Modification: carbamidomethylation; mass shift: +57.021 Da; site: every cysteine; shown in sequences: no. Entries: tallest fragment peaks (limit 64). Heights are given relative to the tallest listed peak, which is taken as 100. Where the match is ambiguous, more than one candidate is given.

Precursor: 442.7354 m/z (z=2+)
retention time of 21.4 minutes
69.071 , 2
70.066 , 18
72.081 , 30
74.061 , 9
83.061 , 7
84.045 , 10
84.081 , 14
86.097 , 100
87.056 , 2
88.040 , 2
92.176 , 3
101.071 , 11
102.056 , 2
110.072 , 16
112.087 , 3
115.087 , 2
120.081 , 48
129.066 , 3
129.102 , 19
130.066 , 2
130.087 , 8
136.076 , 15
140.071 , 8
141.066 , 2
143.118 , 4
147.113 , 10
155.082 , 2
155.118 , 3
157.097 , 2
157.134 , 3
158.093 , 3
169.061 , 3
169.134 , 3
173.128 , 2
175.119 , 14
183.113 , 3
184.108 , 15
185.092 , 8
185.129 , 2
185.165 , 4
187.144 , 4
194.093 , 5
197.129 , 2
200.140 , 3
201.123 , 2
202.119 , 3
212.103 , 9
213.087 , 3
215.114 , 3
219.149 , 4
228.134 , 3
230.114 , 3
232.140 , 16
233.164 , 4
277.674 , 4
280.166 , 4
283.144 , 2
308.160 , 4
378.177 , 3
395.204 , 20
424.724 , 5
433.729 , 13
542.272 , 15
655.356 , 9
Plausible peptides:
* QTLFYGR (confident)
Modified residues: none | Formula: C41H61N11O11 | Theoretical neutral mass: 883.4552 Da | Explained intensity: 55% | Cleavages seen: 5 of 6 | Neutral mass: 883.456 Da
Ion assignments:
imm L/I	86.097
imm F	120.081
y(3)	395.204
y(2)	232.140
imm Y	136.076
y(4)	542.272
y(1)	175.119
parent-H2O²⁺	433.729
a(1)	101.071
imm Q-NH3	84.045
b(2)-H2O	212.103
imm T	74.061
y(5)	655.356
a(2)	202.119
y(3)-NH3	378.177
b(2)	230.114
y(2)-NH3	215.114
b(2)-NH3	213.087
y(1)-NH3	158.093
imm R-NH3	112.087

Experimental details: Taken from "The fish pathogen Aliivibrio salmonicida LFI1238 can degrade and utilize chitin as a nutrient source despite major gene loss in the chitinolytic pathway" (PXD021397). Species of origin: Aliivibrio salmonicida LFI1238. Protease used: trypsin. The instrument was Q Exactive, and the fragmentation method was HCD.